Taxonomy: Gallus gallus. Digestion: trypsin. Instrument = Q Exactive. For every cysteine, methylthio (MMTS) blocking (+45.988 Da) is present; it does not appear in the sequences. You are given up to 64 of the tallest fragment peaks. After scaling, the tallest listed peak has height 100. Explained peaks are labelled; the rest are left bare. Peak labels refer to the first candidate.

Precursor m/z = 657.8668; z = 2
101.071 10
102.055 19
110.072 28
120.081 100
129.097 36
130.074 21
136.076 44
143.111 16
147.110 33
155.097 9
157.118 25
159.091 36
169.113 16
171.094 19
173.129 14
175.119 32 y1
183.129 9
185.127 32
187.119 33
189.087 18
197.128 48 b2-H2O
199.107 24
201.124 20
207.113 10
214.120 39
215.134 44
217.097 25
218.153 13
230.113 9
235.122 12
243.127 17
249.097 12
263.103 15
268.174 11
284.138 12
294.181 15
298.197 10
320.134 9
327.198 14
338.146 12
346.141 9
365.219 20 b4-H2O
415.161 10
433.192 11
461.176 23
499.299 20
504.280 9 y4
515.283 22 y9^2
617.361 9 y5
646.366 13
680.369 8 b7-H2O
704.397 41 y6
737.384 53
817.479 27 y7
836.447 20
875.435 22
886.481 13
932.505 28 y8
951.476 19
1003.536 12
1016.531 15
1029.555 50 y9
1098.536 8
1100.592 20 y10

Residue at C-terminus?
Arginine, R.

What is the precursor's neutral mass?
Using (m/z − 1.00728) × 2, the mass is 1313.719 Da.

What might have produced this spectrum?
LTAPDISLTLDR 0.99

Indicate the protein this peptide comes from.
BCL2 interacting protein 2 (BNIP2, F1NEC1), residues 50 to 61.

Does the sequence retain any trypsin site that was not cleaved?
None.

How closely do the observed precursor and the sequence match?
Against the calculated m/z of 657.8668, the error is 0.0 ppm.